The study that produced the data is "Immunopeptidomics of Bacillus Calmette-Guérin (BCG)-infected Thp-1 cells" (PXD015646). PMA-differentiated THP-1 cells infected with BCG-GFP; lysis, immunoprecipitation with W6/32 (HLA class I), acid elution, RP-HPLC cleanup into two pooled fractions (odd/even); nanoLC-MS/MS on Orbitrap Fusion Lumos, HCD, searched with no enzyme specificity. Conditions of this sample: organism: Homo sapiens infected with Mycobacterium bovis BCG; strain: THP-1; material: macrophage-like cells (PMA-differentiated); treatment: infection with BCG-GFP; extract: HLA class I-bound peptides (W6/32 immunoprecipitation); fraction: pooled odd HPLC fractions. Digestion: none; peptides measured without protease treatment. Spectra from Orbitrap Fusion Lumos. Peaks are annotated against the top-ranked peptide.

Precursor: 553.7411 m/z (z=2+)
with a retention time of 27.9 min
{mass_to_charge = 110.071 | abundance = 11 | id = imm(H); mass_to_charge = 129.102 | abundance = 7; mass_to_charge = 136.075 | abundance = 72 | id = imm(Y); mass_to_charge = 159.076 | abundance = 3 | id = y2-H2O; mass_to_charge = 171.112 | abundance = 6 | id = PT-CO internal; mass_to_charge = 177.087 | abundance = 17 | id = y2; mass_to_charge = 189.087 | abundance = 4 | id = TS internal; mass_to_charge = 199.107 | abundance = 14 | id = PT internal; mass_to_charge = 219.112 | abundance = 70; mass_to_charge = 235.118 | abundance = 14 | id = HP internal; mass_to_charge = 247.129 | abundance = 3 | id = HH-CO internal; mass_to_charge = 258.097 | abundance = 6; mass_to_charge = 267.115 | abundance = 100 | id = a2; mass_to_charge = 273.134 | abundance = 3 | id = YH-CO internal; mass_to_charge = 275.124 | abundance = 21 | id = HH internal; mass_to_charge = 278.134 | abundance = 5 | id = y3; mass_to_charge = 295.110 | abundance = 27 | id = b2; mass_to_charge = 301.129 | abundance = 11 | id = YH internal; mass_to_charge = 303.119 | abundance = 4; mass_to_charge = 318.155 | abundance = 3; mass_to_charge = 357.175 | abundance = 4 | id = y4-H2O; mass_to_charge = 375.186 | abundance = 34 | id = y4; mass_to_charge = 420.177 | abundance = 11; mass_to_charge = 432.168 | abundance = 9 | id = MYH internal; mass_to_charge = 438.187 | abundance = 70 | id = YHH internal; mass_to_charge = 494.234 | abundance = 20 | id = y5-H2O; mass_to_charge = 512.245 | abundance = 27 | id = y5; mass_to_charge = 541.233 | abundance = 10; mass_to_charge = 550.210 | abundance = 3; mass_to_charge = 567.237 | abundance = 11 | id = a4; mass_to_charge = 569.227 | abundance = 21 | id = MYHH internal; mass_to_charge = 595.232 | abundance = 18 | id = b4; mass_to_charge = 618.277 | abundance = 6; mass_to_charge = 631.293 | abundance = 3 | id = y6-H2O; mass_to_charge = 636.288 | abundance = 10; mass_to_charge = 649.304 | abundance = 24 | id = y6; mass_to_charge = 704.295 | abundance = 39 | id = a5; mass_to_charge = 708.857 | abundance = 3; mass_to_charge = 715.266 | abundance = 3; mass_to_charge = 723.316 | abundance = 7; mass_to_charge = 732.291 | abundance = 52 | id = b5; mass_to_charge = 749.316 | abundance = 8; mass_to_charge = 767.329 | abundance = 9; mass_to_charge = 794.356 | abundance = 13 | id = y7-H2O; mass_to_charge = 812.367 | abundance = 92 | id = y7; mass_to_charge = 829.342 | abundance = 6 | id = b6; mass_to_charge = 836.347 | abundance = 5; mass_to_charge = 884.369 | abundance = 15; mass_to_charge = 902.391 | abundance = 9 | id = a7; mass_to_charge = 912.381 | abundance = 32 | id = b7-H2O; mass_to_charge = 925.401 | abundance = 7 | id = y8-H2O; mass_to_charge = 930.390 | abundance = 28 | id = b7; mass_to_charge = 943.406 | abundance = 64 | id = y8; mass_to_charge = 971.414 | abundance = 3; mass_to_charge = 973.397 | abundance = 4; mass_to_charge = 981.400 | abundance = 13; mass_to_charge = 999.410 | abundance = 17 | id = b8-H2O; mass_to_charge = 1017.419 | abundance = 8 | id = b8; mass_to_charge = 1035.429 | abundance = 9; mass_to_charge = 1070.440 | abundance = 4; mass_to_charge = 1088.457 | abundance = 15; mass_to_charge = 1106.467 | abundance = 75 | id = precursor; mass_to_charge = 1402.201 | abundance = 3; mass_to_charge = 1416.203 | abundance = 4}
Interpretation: YMYHHPTSA (confidence 99%)
Modifications: none | Formula: C50H67N13O14S | Precursor mass error: +2.3 ppm | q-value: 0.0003 | Protein: Plexin domain-containing protein 2 (PLXDC2, Q6UX71) | Protein positions: 476-484